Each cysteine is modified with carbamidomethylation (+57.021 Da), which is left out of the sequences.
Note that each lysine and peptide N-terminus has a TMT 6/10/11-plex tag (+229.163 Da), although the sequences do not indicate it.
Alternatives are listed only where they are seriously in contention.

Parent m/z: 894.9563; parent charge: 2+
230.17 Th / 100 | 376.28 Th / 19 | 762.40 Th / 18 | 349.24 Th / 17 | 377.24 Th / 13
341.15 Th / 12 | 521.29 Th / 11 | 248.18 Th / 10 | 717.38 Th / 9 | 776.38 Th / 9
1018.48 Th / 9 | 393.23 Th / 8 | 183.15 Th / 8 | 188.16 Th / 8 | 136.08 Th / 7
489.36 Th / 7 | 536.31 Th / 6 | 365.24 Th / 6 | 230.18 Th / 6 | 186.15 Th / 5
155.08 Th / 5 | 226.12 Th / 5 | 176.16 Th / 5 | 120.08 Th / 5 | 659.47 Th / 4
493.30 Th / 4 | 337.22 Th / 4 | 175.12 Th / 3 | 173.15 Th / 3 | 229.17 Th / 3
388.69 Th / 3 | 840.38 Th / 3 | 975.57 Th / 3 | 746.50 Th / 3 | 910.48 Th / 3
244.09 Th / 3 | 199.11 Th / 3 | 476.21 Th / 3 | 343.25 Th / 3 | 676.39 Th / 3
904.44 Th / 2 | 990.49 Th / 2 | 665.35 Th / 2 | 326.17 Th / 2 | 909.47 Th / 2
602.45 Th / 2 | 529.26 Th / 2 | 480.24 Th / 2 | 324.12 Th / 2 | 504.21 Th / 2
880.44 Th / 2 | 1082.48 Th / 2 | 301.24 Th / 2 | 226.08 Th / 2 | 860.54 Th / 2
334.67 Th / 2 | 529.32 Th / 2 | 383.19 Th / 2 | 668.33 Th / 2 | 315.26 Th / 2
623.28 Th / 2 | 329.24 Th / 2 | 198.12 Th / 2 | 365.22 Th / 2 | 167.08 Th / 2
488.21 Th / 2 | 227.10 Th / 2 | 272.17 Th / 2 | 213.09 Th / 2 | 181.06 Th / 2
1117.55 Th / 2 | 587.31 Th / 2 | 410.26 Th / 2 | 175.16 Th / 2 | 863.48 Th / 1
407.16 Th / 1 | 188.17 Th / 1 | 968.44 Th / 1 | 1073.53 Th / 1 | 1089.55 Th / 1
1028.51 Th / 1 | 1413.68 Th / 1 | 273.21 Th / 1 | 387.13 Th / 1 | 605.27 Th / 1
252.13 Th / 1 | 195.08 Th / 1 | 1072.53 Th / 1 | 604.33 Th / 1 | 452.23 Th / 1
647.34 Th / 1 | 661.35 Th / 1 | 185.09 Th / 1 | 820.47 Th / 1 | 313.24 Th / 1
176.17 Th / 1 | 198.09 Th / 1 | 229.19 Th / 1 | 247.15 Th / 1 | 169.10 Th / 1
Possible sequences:
  FPQDYFPECK: 99%
Modified residues: only the fixed ones
Elemental formula: C78[13C]8H123N15[15N]2O22S
Calculated monoisotopic mass: 1787.8958 Da
Error: +1.2 ppm
Share of listed intensity explained: 48%
Cleavages seen: 7 of 9
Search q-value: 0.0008
Protein match: Inositol polyphosphate-5-phosphatase A (Inpp5a, D3ZZX1)
Location: 151-160
Taxon: Rattus norvegicus
Order not shown by the fragments: P2-D4
Ions assigned: 120.08 immonium F; 136.08 immonium Y; 230.17 tag ion; 341.15 internal-PQD; 349.24 a1+; 376.28 y1+; 377.24 b1+; 387.13 internal-PEC; 407.16 internal-QDY; 504.21 internal-PQDY; 536.31 y2+; 647.34 y3-H2O+; 665.35 y3+; 717.38 b4+; 762.40 y4+; 880.44 b5+; 909.47 y5+; 1072.53 y6+; 1073.53 y6+ M+1
Another precursor seems to contribute: YQM[Oxidation]GDQNVYPGPIDNSGLLK/3 at m/z 895.13, with 489.36 y2+; 521.29 b2+; 602.45 y3+; 659.47 y4+; 668.33 b3+; 746.50 y5+; 840.38 b5+; 860.54 y6+; 968.44 b6+; 975.57 y7+; 1082.48 b7+

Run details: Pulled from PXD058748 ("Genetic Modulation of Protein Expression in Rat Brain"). Sample source (organism): Rattus norvegicus. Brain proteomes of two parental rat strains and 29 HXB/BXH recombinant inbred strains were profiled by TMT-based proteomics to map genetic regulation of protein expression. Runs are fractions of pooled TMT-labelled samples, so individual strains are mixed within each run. Sample conditions: material: whole brain. The peptides result from digestion with trypsin. Acquired on Orbitrap Fusion with HCD.